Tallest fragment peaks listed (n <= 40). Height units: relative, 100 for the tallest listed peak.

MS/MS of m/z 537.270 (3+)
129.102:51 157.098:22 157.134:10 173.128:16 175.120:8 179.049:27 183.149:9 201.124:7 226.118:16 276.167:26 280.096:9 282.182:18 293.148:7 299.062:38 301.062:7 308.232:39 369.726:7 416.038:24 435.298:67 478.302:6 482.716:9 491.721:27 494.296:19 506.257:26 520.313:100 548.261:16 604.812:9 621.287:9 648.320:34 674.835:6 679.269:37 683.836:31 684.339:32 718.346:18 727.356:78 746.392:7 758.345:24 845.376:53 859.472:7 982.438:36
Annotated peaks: 175.120 y1, 276.167 y2, 506.257 y4, 621.287 y5, 758.345 y6, 845.376 y7, 982.438 y8, 491.721 y8^2+, 548.261 y9^2+, 604.812 y10^2+, 648.320 y11^2+, 683.836 y12^2+, 727.356 y13^2+, 157.098 b1, 718.346 b13^2+, 482.716 y8-H2O^2+, 674.835 y12-H2O^2+, 226.118 b2-H2O, 129.102 a1, 173.128 int SL-CO, 201.124 int SL, 684.339 y12^2+ iso1
Call: [Carbamyl]-LSASLLHSHDTETR (confidence 99%)
Formula: C66H108N22O25; Source protein: Guanine nucleotide-exchange factor SEC12 (PREB, Q9HCU5); Residues: 57-70

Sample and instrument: The sample derives from Homo sapiens. Protein digestion was performed with trypsin. The fragmentation method was HCD.